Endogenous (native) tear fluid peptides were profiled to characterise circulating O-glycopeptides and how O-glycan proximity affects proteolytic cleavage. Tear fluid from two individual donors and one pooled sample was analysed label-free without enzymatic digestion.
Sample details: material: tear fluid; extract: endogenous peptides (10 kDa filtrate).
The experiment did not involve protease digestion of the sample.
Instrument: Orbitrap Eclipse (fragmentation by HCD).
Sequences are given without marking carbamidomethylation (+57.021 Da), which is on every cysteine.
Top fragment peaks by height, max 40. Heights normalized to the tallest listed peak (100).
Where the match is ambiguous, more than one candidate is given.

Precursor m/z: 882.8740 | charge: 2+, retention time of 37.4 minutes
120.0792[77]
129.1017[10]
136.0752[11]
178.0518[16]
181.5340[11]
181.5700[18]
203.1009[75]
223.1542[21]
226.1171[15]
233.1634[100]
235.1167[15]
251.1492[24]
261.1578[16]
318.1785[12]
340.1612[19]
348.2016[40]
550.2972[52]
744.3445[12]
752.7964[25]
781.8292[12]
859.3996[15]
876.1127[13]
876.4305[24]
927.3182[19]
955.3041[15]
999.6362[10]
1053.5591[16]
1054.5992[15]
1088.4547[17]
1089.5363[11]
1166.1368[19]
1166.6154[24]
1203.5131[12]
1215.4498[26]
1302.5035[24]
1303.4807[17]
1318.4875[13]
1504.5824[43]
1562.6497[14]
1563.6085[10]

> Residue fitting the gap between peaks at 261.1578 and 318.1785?
It works out to 57.0207, which fits glycine (G) (residue mass 57.0215).

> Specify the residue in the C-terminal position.
S, that is, serine.

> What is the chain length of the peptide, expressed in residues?
16 residues in total.

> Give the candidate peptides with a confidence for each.
FIGEDDNDDGHPLHPS
Confidence in the match: almost certain, 99%
Other possibilities: none close

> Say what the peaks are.
immonium F at 120.0792 | y2 at 203.1009 | internal LH-CO at 223.1542 | a2 at 233.1634 | internal HP at 235.1167 | internal LH at 251.1492 | b2 at 261.1578 | b3 at 318.1785 | y3 at 340.1612 | internal HPL at 348.2016 | y5 at 550.2972 | y14^2 at 752.7964 | b14^2 at 781.8292 | y8 at 859.3996 | y10 at 1088.4547 | y11 at 1203.5131 | b11 at 1215.4498 | y14 at 1504.5824 | b14 at 1562.6497

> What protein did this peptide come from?
Proline-rich protein 27 (PRR27, Q6MZM9), residues 22 to 37.

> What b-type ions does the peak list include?
b2, b3, b11 and b14.

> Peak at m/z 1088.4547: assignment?
At m/z 1088.4547: y10, corresponding to the last 10 residues (NDDGHPLHPS), charge 1+.